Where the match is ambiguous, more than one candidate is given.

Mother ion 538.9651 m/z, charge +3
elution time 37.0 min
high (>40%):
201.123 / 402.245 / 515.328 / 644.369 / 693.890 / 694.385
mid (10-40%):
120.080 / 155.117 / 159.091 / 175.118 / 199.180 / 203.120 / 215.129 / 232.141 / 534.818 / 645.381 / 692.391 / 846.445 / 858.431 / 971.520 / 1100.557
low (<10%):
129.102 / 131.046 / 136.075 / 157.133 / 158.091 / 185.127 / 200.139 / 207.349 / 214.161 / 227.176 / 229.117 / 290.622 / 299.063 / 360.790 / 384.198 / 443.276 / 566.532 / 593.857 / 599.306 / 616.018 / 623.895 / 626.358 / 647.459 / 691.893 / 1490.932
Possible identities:
1. DLSDRVTALELGLGR (0.99)
Monoisotopic mass: 1613.8737 Da; Explained intensity: 62%; Precursor neutral mass: 1613.873 Da
Explained peaks: internal-AL-CO at 157.133; y1-NH3 at 158.091; y1 at 175.118; internal-AL at 185.127; a2 at 201.123; b2 at 229.117; y2 at 232.141; y4 at 402.245; y5 at 515.328; y6-H2O at 626.358; y6 at 644.369; b13 2+ at 692.391; y13 2+ at 693.890; y13 2+ iso1 at 694.385; b8 at 858.431; b9 at 971.520; b10 at 1100.557

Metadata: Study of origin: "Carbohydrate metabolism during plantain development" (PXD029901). Sample from Musa AAB Group. Recorded for this sample: material: fruit pulp; extract: phenol extraction, ammonium acetate precipitation, tryptic digest. Protein digestion was performed with trypsin. MS/MS acquired on Q Exactive.